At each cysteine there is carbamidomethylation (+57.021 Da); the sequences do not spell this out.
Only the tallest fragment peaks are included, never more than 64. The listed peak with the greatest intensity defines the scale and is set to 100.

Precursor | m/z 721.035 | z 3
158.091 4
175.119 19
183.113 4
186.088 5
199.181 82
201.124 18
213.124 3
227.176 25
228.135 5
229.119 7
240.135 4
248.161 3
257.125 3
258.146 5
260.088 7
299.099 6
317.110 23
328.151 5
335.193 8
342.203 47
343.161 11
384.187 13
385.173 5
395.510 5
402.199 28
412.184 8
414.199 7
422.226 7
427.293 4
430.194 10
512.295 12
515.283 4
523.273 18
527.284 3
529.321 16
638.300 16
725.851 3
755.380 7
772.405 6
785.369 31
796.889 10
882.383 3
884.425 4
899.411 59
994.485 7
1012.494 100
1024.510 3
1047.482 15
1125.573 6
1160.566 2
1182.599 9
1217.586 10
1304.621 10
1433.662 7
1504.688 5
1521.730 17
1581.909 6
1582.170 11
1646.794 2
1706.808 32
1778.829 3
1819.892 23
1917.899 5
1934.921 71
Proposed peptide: LIDINAAESGIYENEPTRR, 99%
Modified residues: none
Calculated mass: 2160.0811 Da
Explained intensity: 55%
Backbone bonds with an ion: 10 of 18
From protein: LIM zinc-binding domain-containing protein (A0A3Q0KKZ5)
Precursor neutral mass: 2160.083 Da
Peaks accounted for:
158.091 → y1-NH3
175.119 → y1
186.088 → NA internal
199.181 → a2
201.124 → ID-CO internal
227.176 → b2
228.135 → IN internal
229.119 → ID internal
240.135 → SGI-H2O internal
257.125 → NAA internal
258.146 → SGI internal
328.151 → EPT internal
342.203 → b3
343.161 → DIN internal
414.199 → DINA internal
512.295 → y4-NH3
529.321 → y4
725.851 → y12++
755.380 → y6-NH3
772.405 → y6
796.889 → y14++
884.425 → y7-NH3
1024.510 → y18++
1047.482 → y8-NH3
1160.566 → y9-NH3
1217.586 → y10-NH3
1304.621 → y11-NH3
1433.662 → y12-NH3
1521.730 → y13
1706.808 → y15
1819.892 → y16
1917.899 → y17-NH3
1934.921 → y17
Probable co-eluting peptide: SGDGILNFDTSSTK, charge 2, m/z 721.35; its peaks: y2 248.161, b3 260.088, b4 317.110, y3 335.193, y4 422.226, b5 430.194, y5 523.273, y6 638.300, y7 785.369, y8 899.411, y9 1012.494, y10 1125.573, y11 1182.599

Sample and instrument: Species of origin: Schistosoma mansoni. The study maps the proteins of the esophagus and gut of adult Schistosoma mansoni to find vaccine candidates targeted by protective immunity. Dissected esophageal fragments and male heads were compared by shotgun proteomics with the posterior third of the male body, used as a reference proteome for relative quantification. Sample details: material: esophageal fragment; time: adult, 45 days after mouse infection. Enzymatic digestion was performed using trypsin.